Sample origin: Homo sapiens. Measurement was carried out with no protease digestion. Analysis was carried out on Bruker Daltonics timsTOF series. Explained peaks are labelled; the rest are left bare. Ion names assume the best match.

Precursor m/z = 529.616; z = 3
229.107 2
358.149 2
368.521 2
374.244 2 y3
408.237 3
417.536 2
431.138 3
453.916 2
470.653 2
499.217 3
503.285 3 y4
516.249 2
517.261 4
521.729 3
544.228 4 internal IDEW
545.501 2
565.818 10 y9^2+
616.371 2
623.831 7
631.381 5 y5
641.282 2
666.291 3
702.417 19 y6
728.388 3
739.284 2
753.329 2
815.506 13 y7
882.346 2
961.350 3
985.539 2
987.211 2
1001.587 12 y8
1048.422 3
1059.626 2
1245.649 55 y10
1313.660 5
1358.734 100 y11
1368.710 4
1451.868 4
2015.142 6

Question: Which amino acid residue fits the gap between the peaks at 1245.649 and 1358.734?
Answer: Subtraction gives 113.085, which matches the residue mass of leucine or isoleucine (L/I) (113.084).

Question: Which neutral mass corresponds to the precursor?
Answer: By the relation M = (m/z − 1.00728) × 3, M is 1585.826 Da.

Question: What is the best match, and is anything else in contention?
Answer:
1) DLIDEWIAKEAKR, 99%

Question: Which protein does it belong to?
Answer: Histone acetyltransferase KAT7 (KAT7, O95251), residues 579 to 591.

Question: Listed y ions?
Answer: y3, y4, y5, y6, y7, y8, y9, y10 and y11.

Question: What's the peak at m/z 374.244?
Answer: You are looking at y3 at m/z 374.244, which corresponds to the last 3 residues (AKR), charge 1+.

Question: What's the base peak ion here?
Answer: Identity of m/z 1358.734: y11 - the last 11 residues (IDEWIAKEAKR), charge 1+.